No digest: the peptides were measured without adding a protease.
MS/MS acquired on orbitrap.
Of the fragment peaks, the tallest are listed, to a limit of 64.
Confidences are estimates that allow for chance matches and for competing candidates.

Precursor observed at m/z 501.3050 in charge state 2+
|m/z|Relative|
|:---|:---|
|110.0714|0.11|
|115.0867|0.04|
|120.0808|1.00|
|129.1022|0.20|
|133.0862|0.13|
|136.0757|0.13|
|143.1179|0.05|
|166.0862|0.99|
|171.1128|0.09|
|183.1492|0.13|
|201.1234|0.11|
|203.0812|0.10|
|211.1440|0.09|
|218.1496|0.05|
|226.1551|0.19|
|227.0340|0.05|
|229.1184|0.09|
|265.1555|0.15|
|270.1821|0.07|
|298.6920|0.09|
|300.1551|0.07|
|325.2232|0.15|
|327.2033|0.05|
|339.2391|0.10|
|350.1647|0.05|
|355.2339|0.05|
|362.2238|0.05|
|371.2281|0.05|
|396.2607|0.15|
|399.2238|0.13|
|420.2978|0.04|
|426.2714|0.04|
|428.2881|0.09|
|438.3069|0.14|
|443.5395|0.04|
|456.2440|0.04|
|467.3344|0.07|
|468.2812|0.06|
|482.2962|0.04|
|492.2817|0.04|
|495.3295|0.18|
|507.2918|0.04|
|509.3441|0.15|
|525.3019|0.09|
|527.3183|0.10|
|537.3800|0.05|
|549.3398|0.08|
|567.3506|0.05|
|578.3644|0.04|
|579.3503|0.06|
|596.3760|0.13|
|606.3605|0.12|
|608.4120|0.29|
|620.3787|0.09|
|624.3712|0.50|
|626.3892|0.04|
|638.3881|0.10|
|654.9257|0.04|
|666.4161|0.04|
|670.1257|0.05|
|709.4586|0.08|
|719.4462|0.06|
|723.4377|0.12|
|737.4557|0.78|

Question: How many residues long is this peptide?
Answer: A total of 9 residues.

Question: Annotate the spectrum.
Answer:
Imm-F	120.0808
y1	166.0862
b7	737.4557
int(PKVAVE)	624.3712
b6	608.4120
int(PK)	226.1551
int(PKVAV)	495.3295
y2	265.1555
int(PKV)	325.2232
b5	509.3441
int(PKVA)	396.2607
b4	438.3069
a2	183.1492
int(VAVE)	399.2238
int(VE-CO)	201.1234
b3	339.2391
b2	211.1440
int(VE)	229.1184
int(VA)	171.1128
a7	709.4586
int(AVE)	300.1551
int(VAV)	270.1821
b7-H2O	719.4462
int(VA-CO)	143.1179
b4-H2O	420.2978

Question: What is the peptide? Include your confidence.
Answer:
  IPKVAVEVF (prob. 99%)